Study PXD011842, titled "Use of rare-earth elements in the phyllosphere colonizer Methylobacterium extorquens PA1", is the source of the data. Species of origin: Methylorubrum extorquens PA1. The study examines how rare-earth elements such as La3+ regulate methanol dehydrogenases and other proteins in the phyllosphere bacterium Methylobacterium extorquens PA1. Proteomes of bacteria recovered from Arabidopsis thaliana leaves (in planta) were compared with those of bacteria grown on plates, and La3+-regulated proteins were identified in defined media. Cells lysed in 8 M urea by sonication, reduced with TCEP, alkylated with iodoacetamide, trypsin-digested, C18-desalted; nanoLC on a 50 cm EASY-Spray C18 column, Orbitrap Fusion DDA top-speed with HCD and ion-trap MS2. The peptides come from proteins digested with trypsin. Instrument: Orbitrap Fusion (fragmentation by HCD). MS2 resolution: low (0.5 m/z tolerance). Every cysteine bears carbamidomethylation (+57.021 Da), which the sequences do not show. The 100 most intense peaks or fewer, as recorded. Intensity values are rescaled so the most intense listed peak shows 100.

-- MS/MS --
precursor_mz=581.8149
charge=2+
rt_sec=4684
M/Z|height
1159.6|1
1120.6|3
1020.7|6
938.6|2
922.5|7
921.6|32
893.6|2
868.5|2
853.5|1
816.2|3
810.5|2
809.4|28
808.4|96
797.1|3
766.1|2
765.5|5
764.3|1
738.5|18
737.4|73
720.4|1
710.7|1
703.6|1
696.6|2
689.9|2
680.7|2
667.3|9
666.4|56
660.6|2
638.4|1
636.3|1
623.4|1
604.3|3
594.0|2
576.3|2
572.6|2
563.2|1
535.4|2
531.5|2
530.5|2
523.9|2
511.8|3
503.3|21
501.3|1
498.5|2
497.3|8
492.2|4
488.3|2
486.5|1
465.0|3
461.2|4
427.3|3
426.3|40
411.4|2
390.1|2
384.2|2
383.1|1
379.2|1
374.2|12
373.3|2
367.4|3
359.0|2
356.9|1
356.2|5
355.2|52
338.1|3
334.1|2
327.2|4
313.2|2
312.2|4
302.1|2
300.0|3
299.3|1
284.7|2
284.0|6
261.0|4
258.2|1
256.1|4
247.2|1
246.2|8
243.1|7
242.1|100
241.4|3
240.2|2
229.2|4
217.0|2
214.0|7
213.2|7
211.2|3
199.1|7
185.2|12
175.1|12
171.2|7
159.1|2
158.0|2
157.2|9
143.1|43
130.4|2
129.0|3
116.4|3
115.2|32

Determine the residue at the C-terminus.
R, arginine.

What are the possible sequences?
[Carbamyl]-VVIAAYEQAR - highly likely, 90%

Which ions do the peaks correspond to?
b2 (242.1); y7 (808.4); y6 (737.4); y5 (666.4); b3 (355.2); b1 (143.1); b4 (426.3); y8 (921.6); a1 (115.2); y7 M+1 (809.4); y4 (503.3); y6 M+1 (738.5); y3 (374.2); y1 (175.1); y5 M+1 (667.3); y1-H2O (157.2); y2 (246.2); b5 (497.3); y8 M+1 (922.5); y9 (1020.7); y8++ (461.2); y2-NH3 (229.2); a3 (327.2); b4 M+1 (427.3); b5 M+1 (498.5)

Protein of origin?
Putative aliphatic sulfonates-binding protein (KEC54_01430, A0AAX3WFX3), residues 231 to 240 (not unique: other genes encoding it, 2).

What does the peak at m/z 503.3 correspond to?
m/z 503.3 is labelled y4, which refers to the last 4 residues (EQAR), charge 1+.